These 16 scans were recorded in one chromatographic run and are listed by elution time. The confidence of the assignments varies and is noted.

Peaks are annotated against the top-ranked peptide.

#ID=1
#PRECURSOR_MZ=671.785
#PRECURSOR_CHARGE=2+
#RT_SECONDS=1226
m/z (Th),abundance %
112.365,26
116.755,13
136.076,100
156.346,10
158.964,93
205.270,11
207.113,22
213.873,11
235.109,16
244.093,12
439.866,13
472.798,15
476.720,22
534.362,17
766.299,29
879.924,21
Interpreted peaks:
766.299: y7
235.109: b2 +YA
207.113: a2
136.076: immonium Y
Possible sequences:
1) YANEVEGM(ox)NGDK: 60%

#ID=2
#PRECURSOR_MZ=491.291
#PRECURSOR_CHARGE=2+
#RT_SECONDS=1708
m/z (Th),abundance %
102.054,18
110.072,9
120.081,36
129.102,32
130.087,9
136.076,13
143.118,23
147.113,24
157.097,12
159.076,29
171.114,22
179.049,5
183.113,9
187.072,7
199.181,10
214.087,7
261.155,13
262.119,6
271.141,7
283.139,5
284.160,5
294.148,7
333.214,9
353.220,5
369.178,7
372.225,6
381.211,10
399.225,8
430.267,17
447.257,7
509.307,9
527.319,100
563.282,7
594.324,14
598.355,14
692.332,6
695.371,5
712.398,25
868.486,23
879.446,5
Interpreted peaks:
147.113: y1 +K
333.214: y3 +SV
430.267: y4 +P
527.319: y5 +P
598.355: y6 +A
712.398: y7 +N
868.486: y9 +GV
171.114: b2 +IG
129.102: y1-H2O
130.087: y1-NH3
509.307: y5-H2O
695.371: y7-NH3
143.118: a2
157.097: int(GV)
271.141: int(GVN)
283.139: int(NAP)
284.160: int(PSV)
381.211: int(PPSV)
Possible sequences:
1) IGVNAPPSVK: 99%

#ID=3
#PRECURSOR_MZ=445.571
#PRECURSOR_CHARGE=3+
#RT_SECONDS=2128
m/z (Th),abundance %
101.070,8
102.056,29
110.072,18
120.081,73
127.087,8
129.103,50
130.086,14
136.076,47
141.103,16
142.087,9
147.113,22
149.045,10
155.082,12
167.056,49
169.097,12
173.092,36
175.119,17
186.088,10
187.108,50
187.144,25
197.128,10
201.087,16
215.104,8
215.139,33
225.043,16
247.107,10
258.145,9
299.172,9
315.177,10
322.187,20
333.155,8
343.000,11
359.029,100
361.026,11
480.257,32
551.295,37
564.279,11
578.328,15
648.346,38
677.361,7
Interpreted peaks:
147.113: y1 +K
197.128: y3²⁺ +FV
215.139: b2 +TI
129.103: y1-H2O
130.086: y1-NH3
187.144: a2
102.056: immonium E
120.081: immonium F
Possible sequences:
1) TIGNVDVENFVK: 90%

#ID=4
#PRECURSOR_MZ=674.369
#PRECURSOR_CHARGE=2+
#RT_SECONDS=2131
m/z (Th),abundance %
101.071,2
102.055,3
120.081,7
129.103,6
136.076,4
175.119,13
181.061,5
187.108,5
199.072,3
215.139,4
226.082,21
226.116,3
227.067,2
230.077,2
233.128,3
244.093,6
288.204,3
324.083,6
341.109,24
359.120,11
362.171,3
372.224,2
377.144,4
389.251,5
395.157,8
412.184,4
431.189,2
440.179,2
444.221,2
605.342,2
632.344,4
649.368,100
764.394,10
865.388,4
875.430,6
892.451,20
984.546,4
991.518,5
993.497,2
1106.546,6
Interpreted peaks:
175.119: y1 +R
444.221: y4 +PGD
984.546: y9
136.076: immonium Y
Possible sequences:
1) YSLPTTLKPGDR: 90%
Probably co-isolated: ENDVQDPYTLR (2+), giving b2 244.093, y2 288.204, b3 359.120, y3 389.251, y5 649.368, y6 764.394, y7 892.451, y8 991.518, y9 1106.546

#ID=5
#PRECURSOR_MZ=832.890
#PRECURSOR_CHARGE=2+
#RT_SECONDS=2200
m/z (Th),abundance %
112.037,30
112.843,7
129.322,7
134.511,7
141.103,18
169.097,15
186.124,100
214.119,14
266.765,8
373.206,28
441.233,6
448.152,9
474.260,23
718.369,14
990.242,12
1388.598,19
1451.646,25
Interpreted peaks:
373.206: y3 +PEK
474.260: y4 +T
1451.646: y13
214.119: b2 +NV
186.124: a2
Possible sequences:
1) NVGSEEIM(ox)SIDTPEK: 60%

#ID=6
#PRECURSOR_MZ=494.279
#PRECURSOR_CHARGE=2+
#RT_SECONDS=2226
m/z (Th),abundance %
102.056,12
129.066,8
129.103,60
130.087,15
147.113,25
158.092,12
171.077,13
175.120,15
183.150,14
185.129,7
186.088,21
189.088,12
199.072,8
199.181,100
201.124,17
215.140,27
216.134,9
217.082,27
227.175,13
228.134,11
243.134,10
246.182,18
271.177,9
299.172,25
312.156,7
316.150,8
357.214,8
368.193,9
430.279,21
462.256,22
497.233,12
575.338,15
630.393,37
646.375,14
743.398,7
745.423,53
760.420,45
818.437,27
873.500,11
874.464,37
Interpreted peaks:
175.120: y1 +R
430.279: y4 +AAL
630.393: y6 +SI
745.423: y7 +D
874.464: y8 +E
243.134: b2 +IE
158.092: y1-NH3
271.177: y2-NH3
215.140: a2
316.150: int(DSI)
102.056: immonium E
Possible sequences:
1) IEDSIAALR: 99%
Probably co-isolated: IINALSEVK (2+), giving y1 147.113, b2 227.175, y2 246.182, y4 462.256, y5 575.338, y6 646.375, y7 760.420, y8 873.500

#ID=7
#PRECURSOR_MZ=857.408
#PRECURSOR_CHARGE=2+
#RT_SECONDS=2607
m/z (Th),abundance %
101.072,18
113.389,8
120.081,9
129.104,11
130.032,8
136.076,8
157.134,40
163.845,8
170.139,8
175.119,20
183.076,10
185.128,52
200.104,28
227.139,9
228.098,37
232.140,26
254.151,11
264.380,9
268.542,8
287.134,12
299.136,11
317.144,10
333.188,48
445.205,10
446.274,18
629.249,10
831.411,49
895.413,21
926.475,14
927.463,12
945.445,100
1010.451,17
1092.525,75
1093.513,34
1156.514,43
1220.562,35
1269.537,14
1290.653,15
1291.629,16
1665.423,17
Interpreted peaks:
175.119: y1 +R
232.140: y2 +G
333.188: y3 +T
446.274: y4 +L
895.413: y8
1156.514: y10 +FN
185.128: b2 +IA
831.411: y8-CH4SO
1092.525: y10-CH4SO
1291.629: y12-CH4SO
254.151: b3-H2O
157.134: a2
287.134: int(SAQ)
317.144: int(ASSA)
101.072: immonium Q
120.081: immonium F
Possible sequences:
1) IASSAQFNGM(ox)NMLTGR: 60%
2) IASSAQFNGMNM(ox)LTGR: 25%
These differ only in where the modification sits.

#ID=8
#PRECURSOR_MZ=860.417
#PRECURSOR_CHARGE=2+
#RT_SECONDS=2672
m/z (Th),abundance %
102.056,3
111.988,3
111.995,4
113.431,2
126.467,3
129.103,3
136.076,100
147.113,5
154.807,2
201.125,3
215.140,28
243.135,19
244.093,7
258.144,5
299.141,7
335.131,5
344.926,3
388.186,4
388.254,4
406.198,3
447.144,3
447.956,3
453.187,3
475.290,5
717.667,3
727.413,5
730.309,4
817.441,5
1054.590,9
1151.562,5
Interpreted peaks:
147.113: y1 +K
388.254: y3 +LQ
475.290: y4 +S
817.441: y7 +VNE
1151.562: y10 +NGY
243.135: b2 +EL
406.198: b3 +Y
129.103: y1-H2O
258.144: y2-NH3
388.186: b3-H2O
102.056: a1
215.140: a2
201.125: int(SL)
244.093: int(NE)
136.076: immonium Y
Possible sequences:
1) ELYYNGYVNESLQK: 99%

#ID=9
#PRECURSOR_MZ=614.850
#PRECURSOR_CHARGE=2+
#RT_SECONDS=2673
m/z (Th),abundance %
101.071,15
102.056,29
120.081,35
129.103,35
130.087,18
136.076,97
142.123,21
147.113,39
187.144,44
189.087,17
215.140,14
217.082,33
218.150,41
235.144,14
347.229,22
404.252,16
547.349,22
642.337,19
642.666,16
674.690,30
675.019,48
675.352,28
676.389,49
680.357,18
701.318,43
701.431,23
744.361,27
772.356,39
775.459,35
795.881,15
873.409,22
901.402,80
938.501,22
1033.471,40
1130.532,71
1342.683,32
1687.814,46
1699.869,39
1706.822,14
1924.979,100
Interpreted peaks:
701.431: y6
938.501: b9-NH3
102.056: immonium E
Possible sequences:
1) LGDEIIVNTVR: 60%
2) TLPEEVSVRAK: 10%
The fragments do not clearly separate these candidates.
Probably co-isolated: ITDTPPQSGHRPSADVLFESVAK (4+), giving y1 147.113, b2 215.140, y2 218.150, y4 404.252, y6 680.357, y16 1699.869, y18 1924.979

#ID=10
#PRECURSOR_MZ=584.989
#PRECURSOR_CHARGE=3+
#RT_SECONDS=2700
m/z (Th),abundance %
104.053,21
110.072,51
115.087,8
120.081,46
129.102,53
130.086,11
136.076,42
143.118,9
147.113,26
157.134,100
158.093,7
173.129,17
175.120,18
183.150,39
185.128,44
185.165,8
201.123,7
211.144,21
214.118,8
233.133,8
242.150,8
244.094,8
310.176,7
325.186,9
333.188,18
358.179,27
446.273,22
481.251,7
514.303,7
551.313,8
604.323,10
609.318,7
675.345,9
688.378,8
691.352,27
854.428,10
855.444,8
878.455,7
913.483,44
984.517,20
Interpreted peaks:
147.113: y1 +K
310.176: y2 +Y
551.313: y5 +GAI
688.378: y6 +H
913.483: y8 +PQ
984.517: y9 +A
185.128: b2 +AL
129.102: y1-H2O
130.086: y1-NH3
157.134: a2
183.150: int(PI-CO)
211.144: int(PI)
242.150: int(GAI)
325.186: int(LNP)
358.179: int(PIM(ox))
604.323: int(PQHGAI)
104.053: immonium M
110.072: immonium H
136.076: immonium Y
Possible sequences:
1) ALNPIM(ox)IAPQHGAIYK: 90%

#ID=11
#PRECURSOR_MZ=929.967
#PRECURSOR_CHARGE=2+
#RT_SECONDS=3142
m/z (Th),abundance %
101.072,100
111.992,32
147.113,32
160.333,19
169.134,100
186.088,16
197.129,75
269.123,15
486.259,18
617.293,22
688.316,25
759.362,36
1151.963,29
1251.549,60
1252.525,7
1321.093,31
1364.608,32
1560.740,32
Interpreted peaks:
147.113: y1 +K
617.293: y5
688.316: y6 +A
759.362: y7 +A
1251.549: y11
1560.740: y14 +PVI
101.072: immonium Q
Possible sequences:
1) LGQPVISEEFAAGYSYK: 90%

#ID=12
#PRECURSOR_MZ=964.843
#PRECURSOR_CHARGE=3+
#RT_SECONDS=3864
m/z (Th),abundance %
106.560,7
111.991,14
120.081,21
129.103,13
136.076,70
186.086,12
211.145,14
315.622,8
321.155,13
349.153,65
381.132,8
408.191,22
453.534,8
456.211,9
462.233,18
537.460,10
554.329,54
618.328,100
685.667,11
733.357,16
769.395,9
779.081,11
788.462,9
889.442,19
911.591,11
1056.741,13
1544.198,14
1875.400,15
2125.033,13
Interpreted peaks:
408.191: y3 +M(ox)NK
618.328: y5 +PI
733.357: y6 +D
889.442: y8 +GV
186.086: b2 +NA
349.153: b3 +Y
462.233: b4 +L
129.103: y1-H2O
554.329: y5-CH4SO
321.155: a3
211.145: int(PI)
136.076: immonium Y
Possible sequences:
1) NAYLLAVAPTSSTSIIAGTTAGVDPIM(ox)NK: 90%

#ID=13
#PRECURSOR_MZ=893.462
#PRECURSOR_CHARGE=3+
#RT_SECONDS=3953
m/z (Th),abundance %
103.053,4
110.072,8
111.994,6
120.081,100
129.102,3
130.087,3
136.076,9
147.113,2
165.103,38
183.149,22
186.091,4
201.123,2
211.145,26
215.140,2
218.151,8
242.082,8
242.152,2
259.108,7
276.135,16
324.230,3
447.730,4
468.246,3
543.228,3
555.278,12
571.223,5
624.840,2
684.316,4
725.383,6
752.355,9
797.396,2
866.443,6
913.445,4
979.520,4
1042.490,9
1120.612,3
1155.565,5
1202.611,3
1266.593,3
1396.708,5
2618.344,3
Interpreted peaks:
147.113: y1 +K
218.151: y2 +A
468.246: y4 +SY
555.278: y5 +S
725.383: y7 +GI
913.445: y9 +GM
1042.490: y10 +E
1155.565: y11 +I
1396.708: y13 +IQ
276.135: b2 +FQ
129.102: y1-H2O
130.087: y1-NH3
201.123: y2-NH3
1266.593: y12-NH3
259.108: b2-NH3
183.149: int(PL-CO)
211.145: int(PL)
242.152: int(IQ)
324.230: int(PLI)
110.072: immonium H
120.081: immonium F
136.076: immonium Y
Possible sequences:
1) FQPLIFNDGHIIQIEGMGISSYAK: 90%

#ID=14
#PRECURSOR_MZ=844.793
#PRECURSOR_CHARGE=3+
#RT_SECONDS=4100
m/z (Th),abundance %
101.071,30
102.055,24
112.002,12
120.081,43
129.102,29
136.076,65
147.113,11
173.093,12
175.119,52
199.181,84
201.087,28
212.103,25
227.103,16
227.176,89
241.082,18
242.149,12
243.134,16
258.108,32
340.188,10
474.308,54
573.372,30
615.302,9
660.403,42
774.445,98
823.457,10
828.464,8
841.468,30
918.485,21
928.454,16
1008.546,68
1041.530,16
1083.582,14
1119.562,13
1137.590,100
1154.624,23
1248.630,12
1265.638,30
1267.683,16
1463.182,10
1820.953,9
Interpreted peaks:
175.119: y1 +R
474.308: y4 +SIV
573.372: y5 +V
660.403: y6 +S
774.445: y7 +N
1008.546: y9 +YA
1137.590: y10 +E
1265.638: y11 +Q
1820.953: y16
227.176: b2 +IL
841.468: b7
1083.582: b9 +IE
1154.624: b10 +A
828.464: y8-NH3
1248.630: y11-NH3
823.457: b7-H2O
199.181: a2
173.093: int(EA-CO)
201.087: int(EA)
242.149: int(LQ)
243.134: int(IE)
258.108: int(QE)
101.071: immonium Q
102.055: immonium E
136.076: immonium Y
Possible sequences:
1) ILIEDKEIEALQEYANSVSIVR: 99%

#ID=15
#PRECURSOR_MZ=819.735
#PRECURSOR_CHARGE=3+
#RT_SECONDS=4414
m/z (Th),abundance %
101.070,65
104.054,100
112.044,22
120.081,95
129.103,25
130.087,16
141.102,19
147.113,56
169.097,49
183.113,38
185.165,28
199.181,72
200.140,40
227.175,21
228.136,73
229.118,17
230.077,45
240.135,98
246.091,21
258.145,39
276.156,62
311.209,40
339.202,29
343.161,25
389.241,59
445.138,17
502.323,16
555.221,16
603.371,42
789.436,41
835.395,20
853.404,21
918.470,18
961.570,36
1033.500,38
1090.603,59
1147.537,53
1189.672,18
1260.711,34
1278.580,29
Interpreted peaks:
147.113: y1 +K
276.156: y2 +E
389.241: y3 +I
502.323: y4 +I
603.371: y5 +T
789.436: y7 +AD
918.470: y8 +E
1033.500: y9 +D
1147.537: y10 +N
1278.580: y11 +M
227.175: b2 +IL
853.404: b7
129.103: y1-H2O
130.087: y1-NH3
258.145: y2-H2O
835.395: b7-H2O
199.181: a2
200.140: int(VQ-CO)
228.136: int(VQ)
229.118: int(LD)
230.077: int(DN)
246.091: int(MN)
343.161: int(LDN)
101.070: immonium Q
104.054: immonium M
120.081: immonium F
Possible sequences:
1) ILDNYSFVQVMNDEADTIIEK: 99%

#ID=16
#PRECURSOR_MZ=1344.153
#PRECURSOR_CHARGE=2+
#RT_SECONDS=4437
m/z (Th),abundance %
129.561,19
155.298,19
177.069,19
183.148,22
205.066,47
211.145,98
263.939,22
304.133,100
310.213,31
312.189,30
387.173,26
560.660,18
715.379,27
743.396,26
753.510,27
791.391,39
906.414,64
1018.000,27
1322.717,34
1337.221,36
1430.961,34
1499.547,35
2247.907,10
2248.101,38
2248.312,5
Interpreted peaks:
791.391: y6
906.414: y7 +D
205.066: b2 +M(ox)G
304.133: b3 +V
387.173: b4-H2O
177.069: a2
310.213: int(PLV)
312.189: int(TPL)
Possible sequences:
1) M(ox)GVTPLVGQIASSDVFYDDLETWK: 60%

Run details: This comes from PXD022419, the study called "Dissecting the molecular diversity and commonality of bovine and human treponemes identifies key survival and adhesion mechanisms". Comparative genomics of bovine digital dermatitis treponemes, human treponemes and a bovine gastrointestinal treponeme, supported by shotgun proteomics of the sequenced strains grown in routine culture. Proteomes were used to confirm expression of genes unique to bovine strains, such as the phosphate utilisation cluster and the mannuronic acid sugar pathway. Recorded for this sample: organism: Treponema pedis; material: cell pellet. For digestion, trypsin was used. Acquisition instrument: Q Exactive.